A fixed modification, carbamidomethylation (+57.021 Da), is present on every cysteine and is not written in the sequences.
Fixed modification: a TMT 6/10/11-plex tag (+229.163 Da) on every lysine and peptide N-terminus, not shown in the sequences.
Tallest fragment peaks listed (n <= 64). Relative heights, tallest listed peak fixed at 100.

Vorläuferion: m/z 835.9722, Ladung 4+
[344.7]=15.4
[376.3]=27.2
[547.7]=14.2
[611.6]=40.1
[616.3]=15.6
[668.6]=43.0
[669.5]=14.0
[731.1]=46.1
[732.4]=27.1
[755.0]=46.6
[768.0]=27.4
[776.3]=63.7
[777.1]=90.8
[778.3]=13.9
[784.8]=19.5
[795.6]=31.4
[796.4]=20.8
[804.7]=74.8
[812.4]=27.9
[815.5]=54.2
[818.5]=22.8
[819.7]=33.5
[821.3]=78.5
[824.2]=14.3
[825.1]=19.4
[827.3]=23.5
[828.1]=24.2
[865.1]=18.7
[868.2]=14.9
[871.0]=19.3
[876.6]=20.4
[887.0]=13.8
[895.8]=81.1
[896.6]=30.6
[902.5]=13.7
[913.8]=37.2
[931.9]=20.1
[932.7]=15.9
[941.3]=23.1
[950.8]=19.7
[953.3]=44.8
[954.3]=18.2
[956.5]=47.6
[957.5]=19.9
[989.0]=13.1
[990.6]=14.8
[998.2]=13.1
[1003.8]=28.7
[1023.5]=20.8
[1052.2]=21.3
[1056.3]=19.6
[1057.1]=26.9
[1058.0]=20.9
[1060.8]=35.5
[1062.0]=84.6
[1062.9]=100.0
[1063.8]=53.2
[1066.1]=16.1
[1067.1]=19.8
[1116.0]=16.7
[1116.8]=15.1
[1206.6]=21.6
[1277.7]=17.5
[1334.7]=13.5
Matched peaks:
  895.8 y11 2+
  804.7 y16 3+
  776.3 b9 2+
  956.5 b18 3+
  731.1 y8 2+
  953.3 y12 2+
  668.6 b7 2+
  611.6 b6 2+
  913.8 b17 3+
  1060.8 y14 2+
  795.6 y9 2+
  1003.8 y13 2+
  376.3 y1
  732.4 y4
  941.3 b12 2+
  1206.6 y16 2+
  876.6 b11 2+
  990.6 y6
  824.2 b10-H2O 2+
  547.7 b5 2+
Candidate peptides:
1) KELTYQNTDLSEIKEEEQVK (confidence 0.99)
Formula: C136[13C]16H250N30[15N]4O48
Mass error: +0.4 ppm
Protein match: Leucine-rich repeat flightless-interacting protein 1 (LRRFIP1, Q32MZ4)
Measured neutral mass: 3339.860 Da

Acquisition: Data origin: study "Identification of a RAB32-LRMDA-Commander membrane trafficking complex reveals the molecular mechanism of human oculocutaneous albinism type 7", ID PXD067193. The specimen is from Homo sapiens. Conditions of this sample: material: GFP-trap pulldown from cultured cells; treatment: GFP-trap pull-down; method: TMT 10plex, high-pH fractionated, SPS-MS3, Proteome Discoverer result file. Cleaved with trypsin. MS/MS fragmentation: CID. Low-resolution MS/MS; allow 0.5 m/z on fragment masses.